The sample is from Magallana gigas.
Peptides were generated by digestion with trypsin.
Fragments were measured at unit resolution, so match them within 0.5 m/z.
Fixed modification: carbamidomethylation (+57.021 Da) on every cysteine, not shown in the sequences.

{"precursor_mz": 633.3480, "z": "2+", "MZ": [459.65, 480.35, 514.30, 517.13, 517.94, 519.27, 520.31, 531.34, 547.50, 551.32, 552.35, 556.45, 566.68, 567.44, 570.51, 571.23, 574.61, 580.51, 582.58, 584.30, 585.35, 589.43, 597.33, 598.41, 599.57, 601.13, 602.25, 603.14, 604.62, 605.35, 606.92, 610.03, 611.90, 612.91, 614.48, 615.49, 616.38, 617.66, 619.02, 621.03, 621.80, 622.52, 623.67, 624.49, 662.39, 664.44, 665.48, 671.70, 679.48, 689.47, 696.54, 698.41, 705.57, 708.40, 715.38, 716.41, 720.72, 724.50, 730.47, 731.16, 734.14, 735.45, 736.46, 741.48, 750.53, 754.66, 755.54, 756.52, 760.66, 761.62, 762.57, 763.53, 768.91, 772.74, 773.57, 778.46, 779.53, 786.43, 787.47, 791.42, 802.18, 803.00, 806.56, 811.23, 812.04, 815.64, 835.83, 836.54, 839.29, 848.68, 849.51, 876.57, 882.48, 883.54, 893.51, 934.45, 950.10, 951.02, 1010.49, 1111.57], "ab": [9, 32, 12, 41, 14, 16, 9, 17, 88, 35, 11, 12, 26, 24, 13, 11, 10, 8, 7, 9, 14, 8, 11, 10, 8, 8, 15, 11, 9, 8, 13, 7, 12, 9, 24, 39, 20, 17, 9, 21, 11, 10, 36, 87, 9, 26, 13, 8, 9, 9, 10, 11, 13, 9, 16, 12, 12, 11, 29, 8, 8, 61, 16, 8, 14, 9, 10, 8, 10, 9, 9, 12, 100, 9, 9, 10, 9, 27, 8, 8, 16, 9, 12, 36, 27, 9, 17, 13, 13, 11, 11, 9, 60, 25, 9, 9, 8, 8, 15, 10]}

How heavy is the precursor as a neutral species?
1264.681 Da, from (m/z − 1.00728) × 2.

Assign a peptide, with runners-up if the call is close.
GPTQFAIASVFK
Match probability: 99%
Other contenders: -

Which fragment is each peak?
- y4, 480.35
- b5-NH3, 514.30
- b5, 531.34
- y5, 551.32
- y5 isotope, 552.35
- b6-H2O, 584.30
- b6, 602.25
- p-H2O 2+, 624.49
- y6, 664.44
- y6 isotope, 665.48
- b7-NH3, 698.41
- b7, 715.38
- y7, 735.45
- y7 isotope, 736.46
- b8, 786.43
- b8 isotope, 787.47
- y8, 882.48
- y8 isotope, 883.54
- y9, 1010.49
- y10, 1111.57